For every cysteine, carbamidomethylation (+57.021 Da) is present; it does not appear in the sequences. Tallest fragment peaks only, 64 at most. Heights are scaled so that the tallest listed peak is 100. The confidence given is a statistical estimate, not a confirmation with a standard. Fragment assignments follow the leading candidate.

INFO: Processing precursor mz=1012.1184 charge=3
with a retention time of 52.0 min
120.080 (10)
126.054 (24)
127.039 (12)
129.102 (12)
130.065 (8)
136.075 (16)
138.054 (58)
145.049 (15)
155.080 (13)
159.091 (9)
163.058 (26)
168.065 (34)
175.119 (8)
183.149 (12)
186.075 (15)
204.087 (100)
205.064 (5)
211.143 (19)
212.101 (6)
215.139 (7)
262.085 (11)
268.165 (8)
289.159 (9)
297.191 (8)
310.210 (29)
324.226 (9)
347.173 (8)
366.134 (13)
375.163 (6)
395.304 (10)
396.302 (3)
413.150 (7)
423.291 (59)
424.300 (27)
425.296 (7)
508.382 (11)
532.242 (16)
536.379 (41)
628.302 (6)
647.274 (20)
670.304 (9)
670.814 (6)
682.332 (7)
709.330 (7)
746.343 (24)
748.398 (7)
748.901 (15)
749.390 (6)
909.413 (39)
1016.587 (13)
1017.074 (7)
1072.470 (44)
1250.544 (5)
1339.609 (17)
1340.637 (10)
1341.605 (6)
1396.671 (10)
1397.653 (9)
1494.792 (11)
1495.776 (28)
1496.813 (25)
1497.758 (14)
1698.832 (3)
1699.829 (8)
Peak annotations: 175.119 = y1; 289.159 = y3; 532.242 = y5; 647.274 = y6; 746.343 = y7; 909.413 = y8; 1072.470 = y9; 1339.609 = y12; 1396.671 = y13; 205.064 = b2; 262.085 = b3; 375.163 = b4; 347.173 = a4; 212.101 = int(GPG); 268.165 = int(PGL); 136.075 = imm Y; 159.091 = imm W
Best candidate: GM(+15.99)GLSVGTM(+15.99)IAGWDETGPGLYYVDNEGGR
Match confidence: very likely
Modifications: oxidation on M2 and oxidation on M9; Elemental formula: C130H196N34O46S2; Precursor mass error: -5.0 ppm; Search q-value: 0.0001; Measured neutral mass: 3033.333 Da; Order taken from the database: G1-M2, S5-T16, P18-L20, N25-E26

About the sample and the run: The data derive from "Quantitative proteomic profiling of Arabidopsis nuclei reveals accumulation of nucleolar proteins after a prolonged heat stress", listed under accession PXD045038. The sample was taken from Arabidopsis thaliana. The sample: strain: Col-0; material: seedling nuclei; time: 15-day-old seedlings; medium: MS medium with 1% sucrose; extract: nuclear protein extract. Proteolytic enzyme: trypsin. Source instrument: Q Exactive Plus.